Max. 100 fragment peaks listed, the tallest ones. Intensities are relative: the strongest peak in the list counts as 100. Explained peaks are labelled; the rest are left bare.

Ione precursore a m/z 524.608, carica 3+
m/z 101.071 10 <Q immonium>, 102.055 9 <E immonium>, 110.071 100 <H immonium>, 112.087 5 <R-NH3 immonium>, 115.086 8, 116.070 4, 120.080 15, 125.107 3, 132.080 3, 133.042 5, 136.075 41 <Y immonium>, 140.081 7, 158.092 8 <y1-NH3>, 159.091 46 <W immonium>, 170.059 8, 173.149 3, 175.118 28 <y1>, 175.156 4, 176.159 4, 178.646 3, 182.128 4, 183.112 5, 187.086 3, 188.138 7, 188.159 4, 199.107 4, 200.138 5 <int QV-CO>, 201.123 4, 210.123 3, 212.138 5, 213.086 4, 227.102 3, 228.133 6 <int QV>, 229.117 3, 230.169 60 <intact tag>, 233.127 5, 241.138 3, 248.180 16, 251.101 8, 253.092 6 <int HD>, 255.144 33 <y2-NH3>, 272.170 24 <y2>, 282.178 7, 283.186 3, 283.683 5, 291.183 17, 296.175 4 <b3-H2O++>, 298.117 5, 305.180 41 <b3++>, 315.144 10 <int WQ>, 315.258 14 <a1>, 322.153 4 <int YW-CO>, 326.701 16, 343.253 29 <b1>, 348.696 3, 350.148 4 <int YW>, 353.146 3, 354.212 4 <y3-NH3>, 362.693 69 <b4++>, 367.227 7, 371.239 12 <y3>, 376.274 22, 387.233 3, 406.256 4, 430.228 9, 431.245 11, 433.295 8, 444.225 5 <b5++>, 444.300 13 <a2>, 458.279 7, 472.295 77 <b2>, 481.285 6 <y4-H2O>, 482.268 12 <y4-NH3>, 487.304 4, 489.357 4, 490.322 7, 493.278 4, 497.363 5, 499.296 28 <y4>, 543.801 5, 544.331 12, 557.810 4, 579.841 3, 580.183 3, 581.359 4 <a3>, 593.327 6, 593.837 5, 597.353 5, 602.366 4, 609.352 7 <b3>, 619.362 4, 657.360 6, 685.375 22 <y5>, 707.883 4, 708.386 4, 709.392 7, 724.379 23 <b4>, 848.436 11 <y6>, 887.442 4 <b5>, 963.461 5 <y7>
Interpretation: [+229.1629]-IEHDYWQVPR
ID confidence: 0.99
Could also be: -
Mods: a TMT 6/10/11-plex tag on the N-terminus
Monoisotopic mass: 1570.8095 Da
Intensity explained: 68%
Cleavages seen: 9 of 9
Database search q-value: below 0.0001
Observed mass: 1570.802 Da

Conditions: Derived from Mus musculus. Digested with trypsin. Fragmentation by HCD; spectra measured on Q Exactive Plus.